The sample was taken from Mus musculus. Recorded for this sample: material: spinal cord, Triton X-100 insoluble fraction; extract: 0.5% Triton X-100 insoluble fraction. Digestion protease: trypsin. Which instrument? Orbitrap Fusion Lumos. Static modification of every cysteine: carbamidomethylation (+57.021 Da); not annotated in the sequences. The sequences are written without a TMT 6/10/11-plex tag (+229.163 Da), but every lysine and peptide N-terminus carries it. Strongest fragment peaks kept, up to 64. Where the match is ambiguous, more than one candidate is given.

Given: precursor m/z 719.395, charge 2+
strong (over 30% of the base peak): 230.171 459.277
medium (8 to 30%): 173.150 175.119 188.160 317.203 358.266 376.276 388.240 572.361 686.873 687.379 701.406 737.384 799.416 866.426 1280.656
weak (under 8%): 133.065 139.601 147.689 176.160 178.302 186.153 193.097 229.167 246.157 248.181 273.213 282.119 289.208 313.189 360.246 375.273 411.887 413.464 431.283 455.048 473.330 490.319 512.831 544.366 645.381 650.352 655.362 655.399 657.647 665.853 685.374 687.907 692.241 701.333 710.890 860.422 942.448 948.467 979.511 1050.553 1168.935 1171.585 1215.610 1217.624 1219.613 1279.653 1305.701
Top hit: SAAIESCNK (confidence 99%)
Modified residues: only the fixed ones
Molecular formula: C54[13C]8H106N14[15N]2O20S
Calculated monoisotopic mass: 1436.7699 Da
Share of listed intensity explained: 57%
Backbone bonds with an ion: 8 of 8
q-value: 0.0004
Protein match: Peptidyl-prolyl cis-trans isomerase FKBP4 (Fkbp4, P30416)
Position in protein: 336-344
Taxon: Mus musculus
Peptide ends: one end was not made by the enzyme
Explained peaks: 230.171 (whole tag), 289.208 (a1), 317.203 (b1), 358.266 (y1-H2O), 360.246 (a2), 376.276 (y1), 388.240 (b2), 431.283 (a3), 459.277 (b3), 490.319 (y2), 544.366 (a4), 572.361 (b4), 650.352 (y3), 701.406 (b5), 737.384 (y4), 866.426 (y5), 948.467 (b7), 979.511 (y6), 1050.553 (y7)